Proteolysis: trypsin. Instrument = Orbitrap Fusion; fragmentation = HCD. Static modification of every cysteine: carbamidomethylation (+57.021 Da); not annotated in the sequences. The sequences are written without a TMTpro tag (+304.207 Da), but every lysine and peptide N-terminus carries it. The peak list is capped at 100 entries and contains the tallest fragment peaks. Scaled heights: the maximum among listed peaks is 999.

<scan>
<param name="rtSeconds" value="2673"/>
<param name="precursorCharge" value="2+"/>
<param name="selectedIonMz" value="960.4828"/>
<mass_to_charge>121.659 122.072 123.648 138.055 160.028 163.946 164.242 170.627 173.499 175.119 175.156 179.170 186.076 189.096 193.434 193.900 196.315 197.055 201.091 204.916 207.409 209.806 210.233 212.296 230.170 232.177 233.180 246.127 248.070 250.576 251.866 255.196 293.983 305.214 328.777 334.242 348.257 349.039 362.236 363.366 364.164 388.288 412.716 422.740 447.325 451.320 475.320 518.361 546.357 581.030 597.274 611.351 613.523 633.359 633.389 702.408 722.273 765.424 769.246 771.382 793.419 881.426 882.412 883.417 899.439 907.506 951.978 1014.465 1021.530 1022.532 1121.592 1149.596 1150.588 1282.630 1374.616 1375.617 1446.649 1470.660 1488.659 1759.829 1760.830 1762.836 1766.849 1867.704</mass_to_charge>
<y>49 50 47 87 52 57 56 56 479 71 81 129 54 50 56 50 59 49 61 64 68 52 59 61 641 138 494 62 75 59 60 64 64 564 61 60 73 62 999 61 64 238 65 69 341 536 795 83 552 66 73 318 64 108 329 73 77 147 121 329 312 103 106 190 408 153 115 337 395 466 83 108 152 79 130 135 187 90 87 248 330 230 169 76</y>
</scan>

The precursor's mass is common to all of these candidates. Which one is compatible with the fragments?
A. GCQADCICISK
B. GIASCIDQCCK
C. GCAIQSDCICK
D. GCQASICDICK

Choose B, GIASCIDQCCK.

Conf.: firm, 99%
Peak annotations:
ion	m/z
y1	451.32
y2	611.35
y3	771.38
y4	899.44
y5	1014.47
y8	1374.62
b1	362.24
b2	475.32
b3	546.36
b4	633.39
b5	793.42
b7	1021.53
b8	1149.60
y4-H2O	881.43
y4-NH3	882.41
a1	334.24
a2	447.33
a3	518.36
a5	765.42
a8	1121.59
precursor-NH3^2+	951.98
internal SC	248.07
intact tag	305.21
b7 M+1	1022.53
y8 M+1	1375.62